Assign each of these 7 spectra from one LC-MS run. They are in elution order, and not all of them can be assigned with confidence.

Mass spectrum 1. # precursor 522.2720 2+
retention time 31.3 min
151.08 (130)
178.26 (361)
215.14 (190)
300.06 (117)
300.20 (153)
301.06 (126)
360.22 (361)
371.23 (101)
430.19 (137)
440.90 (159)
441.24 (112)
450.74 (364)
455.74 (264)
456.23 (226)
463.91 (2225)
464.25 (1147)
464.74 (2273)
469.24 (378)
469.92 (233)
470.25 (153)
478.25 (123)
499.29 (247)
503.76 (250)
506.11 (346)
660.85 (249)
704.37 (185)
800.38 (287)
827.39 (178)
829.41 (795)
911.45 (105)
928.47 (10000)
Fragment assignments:
215.14,y2+ +VP
371.23,b3+ +KEI
499.29,b4+ +Q
829.41,b7+ +DSQ
928.47,b8+ +V
464.74,b8++
911.45,b8-NH3+
455.74,b8-H2O++
456.23,b8-NH3++
430.19,int. DSQV
Candidate: KEIQDSQVP
Estimated probability: 99%
Other possibilities: nothing close
Molecular formula: C44H74N12O17 | Theoretical neutral mass: 1042.5295 Da | Error: -0.0 ppm

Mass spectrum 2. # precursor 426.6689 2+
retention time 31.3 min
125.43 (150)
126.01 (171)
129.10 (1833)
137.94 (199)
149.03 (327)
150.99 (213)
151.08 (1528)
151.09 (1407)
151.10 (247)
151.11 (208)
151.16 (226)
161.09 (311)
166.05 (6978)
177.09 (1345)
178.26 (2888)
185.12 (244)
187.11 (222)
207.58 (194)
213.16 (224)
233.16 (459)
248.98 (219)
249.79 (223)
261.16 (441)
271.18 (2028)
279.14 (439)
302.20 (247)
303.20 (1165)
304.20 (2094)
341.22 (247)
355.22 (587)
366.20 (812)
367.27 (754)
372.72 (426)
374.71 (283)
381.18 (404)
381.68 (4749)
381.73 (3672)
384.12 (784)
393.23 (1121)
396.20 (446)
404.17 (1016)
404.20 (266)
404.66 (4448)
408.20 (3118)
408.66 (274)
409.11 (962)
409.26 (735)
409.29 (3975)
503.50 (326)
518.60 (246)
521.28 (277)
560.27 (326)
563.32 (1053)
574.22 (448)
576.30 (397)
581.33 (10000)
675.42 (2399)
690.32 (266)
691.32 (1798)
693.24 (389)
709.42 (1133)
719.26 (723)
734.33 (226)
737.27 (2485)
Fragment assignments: none made
Candidate: unassigned

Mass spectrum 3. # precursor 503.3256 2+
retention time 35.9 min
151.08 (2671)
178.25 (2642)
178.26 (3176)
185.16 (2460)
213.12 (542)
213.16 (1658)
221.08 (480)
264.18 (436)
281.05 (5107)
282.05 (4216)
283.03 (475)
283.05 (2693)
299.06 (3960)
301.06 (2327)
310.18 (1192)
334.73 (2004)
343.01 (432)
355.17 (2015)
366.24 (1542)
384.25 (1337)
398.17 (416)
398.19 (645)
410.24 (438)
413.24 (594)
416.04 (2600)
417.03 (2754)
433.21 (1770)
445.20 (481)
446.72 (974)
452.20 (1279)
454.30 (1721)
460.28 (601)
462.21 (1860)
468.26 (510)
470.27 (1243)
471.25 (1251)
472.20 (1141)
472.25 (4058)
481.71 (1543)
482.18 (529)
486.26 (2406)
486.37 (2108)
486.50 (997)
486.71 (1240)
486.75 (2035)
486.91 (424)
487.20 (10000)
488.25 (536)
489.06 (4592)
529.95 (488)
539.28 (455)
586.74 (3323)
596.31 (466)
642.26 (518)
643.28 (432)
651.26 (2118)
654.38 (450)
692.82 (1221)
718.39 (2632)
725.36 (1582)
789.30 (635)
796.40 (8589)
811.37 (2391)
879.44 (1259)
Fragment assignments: none made
Candidate: no reliable match

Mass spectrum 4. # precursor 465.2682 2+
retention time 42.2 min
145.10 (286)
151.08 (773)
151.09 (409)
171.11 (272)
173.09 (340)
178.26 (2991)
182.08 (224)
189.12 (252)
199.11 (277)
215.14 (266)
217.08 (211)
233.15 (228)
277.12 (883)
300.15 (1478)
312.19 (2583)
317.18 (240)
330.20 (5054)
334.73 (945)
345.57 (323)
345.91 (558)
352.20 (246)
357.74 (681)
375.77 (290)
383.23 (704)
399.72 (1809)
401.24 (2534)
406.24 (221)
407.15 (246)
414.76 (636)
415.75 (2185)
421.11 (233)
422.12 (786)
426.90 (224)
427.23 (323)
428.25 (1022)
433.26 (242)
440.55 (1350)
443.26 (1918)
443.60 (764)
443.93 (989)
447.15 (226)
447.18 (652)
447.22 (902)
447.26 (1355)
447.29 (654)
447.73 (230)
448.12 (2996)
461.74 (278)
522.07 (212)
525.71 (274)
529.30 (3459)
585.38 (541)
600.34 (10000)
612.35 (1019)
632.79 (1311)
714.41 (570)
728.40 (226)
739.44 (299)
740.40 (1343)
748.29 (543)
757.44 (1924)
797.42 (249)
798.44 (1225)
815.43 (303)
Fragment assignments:
233.15,y2+ +TL
330.20,y3+ +P
401.24,y4+ +A
757.44,y7+ +KDI
173.09,b2+ +TA
529.30,b5+ +KDI
600.34,b6+ +A
798.44,b8+ +PT
399.72,b8++
215.14,y2-H2O+
312.19,y3-H2O+
383.23,y4-H2O+
739.44,y7-H2O+
145.10,a2+
171.11,int. PT-CO
199.11,int. PT
300.15,int. DIA
428.25,int. AKDI
Candidate: TAKDIAPTL
Estimated probability: 95%
Other possibilities: nothing close
Molecular formula: C41H72N10O14 | Theoretical neutral mass: 928.5229 Da | Error: -1.2 ppm

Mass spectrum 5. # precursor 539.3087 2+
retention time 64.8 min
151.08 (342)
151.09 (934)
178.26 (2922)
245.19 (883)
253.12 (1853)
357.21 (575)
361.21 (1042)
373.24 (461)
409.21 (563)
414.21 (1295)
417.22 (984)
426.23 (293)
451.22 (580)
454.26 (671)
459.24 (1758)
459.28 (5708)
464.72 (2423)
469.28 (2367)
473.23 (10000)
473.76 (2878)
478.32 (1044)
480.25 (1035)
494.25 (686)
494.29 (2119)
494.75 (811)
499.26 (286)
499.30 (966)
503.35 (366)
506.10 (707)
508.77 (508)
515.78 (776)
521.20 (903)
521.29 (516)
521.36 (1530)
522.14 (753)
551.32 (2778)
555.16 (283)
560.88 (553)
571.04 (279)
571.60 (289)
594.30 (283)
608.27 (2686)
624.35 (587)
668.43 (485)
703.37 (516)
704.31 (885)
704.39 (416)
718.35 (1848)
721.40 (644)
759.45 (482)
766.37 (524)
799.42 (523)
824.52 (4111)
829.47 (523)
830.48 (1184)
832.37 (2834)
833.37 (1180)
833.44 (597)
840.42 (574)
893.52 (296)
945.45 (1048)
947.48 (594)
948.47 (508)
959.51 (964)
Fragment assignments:
357.21,y3+ +PQL
454.26,y4+ +P
551.32,y5+ +P
414.21,b3+ +YLH
624.35,b5+ +IP
721.40,b6+ +P
361.21,b6++
473.76,b8++ +PQ
Candidate: YLHIPPPQL
Estimated probability: 90%
Other possibilities: nothing close
Molecular formula: C53H80N12O12 | Theoretical neutral mass: 1076.6019 Da | Error: +0.9 ppm

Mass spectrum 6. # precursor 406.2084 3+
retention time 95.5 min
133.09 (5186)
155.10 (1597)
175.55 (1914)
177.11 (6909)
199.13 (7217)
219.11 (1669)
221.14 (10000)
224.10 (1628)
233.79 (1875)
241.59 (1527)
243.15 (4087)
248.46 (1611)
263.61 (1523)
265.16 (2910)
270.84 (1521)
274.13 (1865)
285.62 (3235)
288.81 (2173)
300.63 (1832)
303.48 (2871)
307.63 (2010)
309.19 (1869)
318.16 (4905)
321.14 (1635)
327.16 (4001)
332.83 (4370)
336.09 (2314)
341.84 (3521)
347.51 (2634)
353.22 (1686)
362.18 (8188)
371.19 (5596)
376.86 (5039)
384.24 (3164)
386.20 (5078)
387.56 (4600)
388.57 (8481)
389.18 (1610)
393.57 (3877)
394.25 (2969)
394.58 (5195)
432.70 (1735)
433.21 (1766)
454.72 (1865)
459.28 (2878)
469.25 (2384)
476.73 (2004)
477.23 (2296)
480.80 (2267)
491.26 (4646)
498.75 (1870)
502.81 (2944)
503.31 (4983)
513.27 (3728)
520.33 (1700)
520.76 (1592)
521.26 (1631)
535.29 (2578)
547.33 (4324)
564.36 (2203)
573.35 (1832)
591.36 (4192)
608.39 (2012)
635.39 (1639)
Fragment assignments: none made
Candidate: unidentified

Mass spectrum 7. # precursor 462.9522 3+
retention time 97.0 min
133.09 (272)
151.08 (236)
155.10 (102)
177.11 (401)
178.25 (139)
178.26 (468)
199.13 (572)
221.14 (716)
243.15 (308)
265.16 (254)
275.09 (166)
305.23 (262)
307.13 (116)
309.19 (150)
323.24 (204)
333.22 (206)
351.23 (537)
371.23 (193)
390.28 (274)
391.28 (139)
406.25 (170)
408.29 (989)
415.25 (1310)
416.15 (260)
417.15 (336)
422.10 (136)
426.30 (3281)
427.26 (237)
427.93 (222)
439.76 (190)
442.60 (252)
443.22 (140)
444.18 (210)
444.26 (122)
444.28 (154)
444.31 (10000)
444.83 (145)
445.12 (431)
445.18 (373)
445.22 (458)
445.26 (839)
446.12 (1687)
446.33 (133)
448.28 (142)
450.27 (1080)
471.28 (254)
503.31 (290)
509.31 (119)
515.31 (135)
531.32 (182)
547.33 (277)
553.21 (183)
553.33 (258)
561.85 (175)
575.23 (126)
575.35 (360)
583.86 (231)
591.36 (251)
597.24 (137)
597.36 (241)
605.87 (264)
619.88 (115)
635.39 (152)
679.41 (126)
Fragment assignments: none made
Candidate: unassigned

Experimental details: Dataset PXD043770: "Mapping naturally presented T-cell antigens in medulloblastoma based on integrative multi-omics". The sample originates from Homo sapiens. Conditions of this sample: material: brain tumor tissue; clinical group: medulloblastoma; extract: HLA class I immunoprecipitation (W6/32). The analysis was done without digesting the sample with a protease. MS2 spectra: CID, acquired on Orbitrap Fusion Lumos.